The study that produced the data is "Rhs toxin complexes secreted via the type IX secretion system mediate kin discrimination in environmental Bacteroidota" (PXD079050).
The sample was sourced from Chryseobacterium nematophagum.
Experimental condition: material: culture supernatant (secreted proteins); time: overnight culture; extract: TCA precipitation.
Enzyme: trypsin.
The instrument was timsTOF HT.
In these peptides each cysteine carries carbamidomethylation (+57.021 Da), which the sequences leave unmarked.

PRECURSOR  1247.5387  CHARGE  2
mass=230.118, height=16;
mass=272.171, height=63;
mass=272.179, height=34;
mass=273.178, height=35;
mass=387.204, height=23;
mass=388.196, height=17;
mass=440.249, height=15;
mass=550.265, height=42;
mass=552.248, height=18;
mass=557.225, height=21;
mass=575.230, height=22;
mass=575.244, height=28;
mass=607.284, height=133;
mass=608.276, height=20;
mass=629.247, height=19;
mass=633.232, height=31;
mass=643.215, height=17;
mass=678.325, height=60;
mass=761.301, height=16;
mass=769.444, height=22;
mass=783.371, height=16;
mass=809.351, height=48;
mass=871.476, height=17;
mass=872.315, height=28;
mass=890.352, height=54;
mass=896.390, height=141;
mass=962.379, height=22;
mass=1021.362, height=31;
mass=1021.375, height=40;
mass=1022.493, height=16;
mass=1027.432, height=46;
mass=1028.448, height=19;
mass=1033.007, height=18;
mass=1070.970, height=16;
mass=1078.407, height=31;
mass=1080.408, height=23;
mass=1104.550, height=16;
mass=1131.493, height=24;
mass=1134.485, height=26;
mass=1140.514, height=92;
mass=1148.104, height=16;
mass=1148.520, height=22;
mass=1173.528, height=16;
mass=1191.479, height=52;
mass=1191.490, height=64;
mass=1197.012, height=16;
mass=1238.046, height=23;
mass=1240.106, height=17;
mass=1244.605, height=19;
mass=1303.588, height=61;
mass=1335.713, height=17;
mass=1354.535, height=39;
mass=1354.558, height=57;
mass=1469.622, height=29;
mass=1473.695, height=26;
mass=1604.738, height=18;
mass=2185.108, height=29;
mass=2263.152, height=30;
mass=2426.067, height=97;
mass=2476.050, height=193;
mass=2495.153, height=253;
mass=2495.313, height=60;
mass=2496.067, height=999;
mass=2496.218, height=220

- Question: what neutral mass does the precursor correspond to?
  2493.063 Da, where the mass equals 2 times (m/z − 1.00728).

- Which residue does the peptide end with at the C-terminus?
  That is arginine (R).

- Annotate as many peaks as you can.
  272.171 y2
387.204 y3
550.265 y4
607.284 y5
678.325 y6
809.351 y7
896.390 y8
1027.432 y9
1140.514 y10
1303.588 y11
1473.695 y13
1604.738 y14
1197.012 y21 2+
575.230 b5
761.301 b7
890.352 b8
1021.375 b9
1078.407 b10
1191.479 b11
1354.558 b12
557.225 b5-H2O
629.247 b6-NH3
872.315 b8-H2O

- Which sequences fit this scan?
  TQESEADEMGLYLMSMAGYDPR - almost certain